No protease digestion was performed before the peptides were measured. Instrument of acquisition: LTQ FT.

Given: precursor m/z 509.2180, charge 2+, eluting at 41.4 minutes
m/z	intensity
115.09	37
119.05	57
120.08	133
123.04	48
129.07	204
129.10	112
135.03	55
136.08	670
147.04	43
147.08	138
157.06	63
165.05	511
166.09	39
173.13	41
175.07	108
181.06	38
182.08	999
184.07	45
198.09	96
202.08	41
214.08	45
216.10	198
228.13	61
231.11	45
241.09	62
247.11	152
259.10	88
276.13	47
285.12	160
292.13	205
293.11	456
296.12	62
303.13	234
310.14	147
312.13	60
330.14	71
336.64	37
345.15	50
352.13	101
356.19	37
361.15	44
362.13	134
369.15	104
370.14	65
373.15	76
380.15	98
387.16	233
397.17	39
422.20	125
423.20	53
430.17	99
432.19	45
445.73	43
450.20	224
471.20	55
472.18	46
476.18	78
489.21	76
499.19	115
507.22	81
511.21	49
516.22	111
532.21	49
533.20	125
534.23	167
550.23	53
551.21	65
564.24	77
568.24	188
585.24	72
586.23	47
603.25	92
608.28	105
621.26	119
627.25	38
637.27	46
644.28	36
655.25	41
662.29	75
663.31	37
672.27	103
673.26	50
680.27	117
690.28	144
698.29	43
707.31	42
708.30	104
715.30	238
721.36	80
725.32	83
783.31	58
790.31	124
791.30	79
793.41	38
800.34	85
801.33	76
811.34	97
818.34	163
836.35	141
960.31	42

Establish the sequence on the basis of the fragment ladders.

The neutral mass of the precursor (m/z 509.2180, 2+) is 1016.421 Da.

Start at 19.018 (water plus a proton) and follow the y series from the C-terminus:
y1 182.08: +163.06 = Y
y2 310.14: +128.06 = Q
y3 397.17: +87.03 = S
y ion 511.21: +114.04 = a mass that would fit N, or G + G
y ion 568.24: +57.03 = G
y ion 715.30: +147.06 = F
MH+ minus the last y ion: 302.13 = an unassigned stretch

b ladder, read from the N-terminal end, beginning with a proton (1.007):
b2 175.07: +174.06 = possibly A + C, or S + S (order not shown)
b3 303.13: +128.06 = Q
b4 450.20: +147.07 = F
b5 507.22: +57.02 = G
b6 564.24: +57.02 = G
b7 621.26: +57.02 = G
b8 708.30: +87.04 = S
b9 836.35: +128.05 = Q
Subtract the last b ion from the whole peptide (MH+, less water): 163.07 = Y

Combined: <gap 174.06>QFGGGSQY. These steps give only the mass of each gap.

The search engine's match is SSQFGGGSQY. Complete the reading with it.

174.06 = SS (calculated 174.064)
Its calculated mass is 1016.420 Da, and the precursor gives 1016.421.

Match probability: 99%
Peak assignments:
| m/z | ion |
|---|---|
| 182.08 | y1 |
| 136.08 | immonium Y |
| 293.11 | y2-NH3 |
| 715.30 | y7 |
| 303.13 | b3 |
| 450.20 | b4 |
| 292.13 | y2-H2O |
| 216.10 | int. SQ |
| 568.24 | y6 |
| 818.34 | b9-H2O |
| 285.12 | b3-H2O |
| 310.14 | y2 |
| 690.28 | b8-H2O |
| 836.35 | b9 |
| 147.08 | a2 |
| 120.08 | immonium F |
| 422.20 | a4 |
| 621.26 | b7 |
| 175.07 | b2 |
| 708.30 | b8 |
| 380.15 | y3-NH3 |
| 198.09 | int. SQ-H2O |
| 603.25 | b7-H2O |
| 259.10 | int. GGGS |
| 507.22 | b5 |
| 564.24 | b6 |
| 489.21 | b5-H2O |
| 330.14 | int. GGSQ |
| 551.21 | y6-NH3 |
| 157.06 | b2-H2O |
| 550.23 | y6-H2O |
| 511.21 | y5 |
| 276.13 | int. QF |
| 184.07 | int. GGS-H2O |
| 432.19 | b4-H2O |
| 698.29 | y7-NH3 |
| 202.08 | int. GGS |
| 397.17 | y3 |